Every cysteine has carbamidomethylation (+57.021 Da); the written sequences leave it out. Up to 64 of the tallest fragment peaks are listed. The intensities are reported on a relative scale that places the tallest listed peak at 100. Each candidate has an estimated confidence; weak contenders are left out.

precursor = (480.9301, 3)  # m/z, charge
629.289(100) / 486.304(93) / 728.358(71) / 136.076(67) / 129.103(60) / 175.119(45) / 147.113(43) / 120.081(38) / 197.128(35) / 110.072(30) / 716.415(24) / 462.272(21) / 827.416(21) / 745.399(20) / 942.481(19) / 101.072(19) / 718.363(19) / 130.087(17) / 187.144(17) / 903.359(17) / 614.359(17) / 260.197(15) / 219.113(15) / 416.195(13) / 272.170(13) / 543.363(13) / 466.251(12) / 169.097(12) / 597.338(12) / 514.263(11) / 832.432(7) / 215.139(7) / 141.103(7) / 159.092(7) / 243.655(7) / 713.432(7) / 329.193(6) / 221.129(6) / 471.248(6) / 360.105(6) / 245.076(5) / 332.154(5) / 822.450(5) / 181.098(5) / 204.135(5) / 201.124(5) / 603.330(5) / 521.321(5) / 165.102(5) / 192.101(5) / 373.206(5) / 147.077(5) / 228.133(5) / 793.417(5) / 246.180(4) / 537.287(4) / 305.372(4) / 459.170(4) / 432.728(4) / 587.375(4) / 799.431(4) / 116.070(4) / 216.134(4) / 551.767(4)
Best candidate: RIEDDVVQPTIR
Confidence: 0.99
Other candidates: none in contention
Modified residues: none | Formula: C61H105N19O21 | Calculated mass: 1439.7732 Da | Mass error: -3.3 ppm | Matched intensity: 36% | Bonds covered: 6 of 11 | Protein match: ATP-grasp domain-containing protein (BJF96_g4621, A0A2J8EQ78) | Residues whose order the peaks leave open: R1-D4, P9-I11
Assignments:
mz,ion
175.119,y1
486.304,y4
243.655,y4++
614.359,y5
713.432,y6
514.263,b4
629.289,b5
728.358,b6
597.338,y5-NH3
360.105,internal EDD
459.170,internal EDDV
101.072,imm(Q)

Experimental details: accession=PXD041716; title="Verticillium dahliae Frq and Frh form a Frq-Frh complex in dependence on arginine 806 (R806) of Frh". Sample organism: Verticillium dahliae JR2. Sample details: strain: JR2; material: mycelium; medium: simulated xylem medium; time: 2 days; extract: GFP pull-down eluate. The protease here was trypsin. Analysis was carried out on Q Exactive HF. These are deconvoluted peaks, so an ion of higher charge, the precursor included, can appear at its 1+ m/z.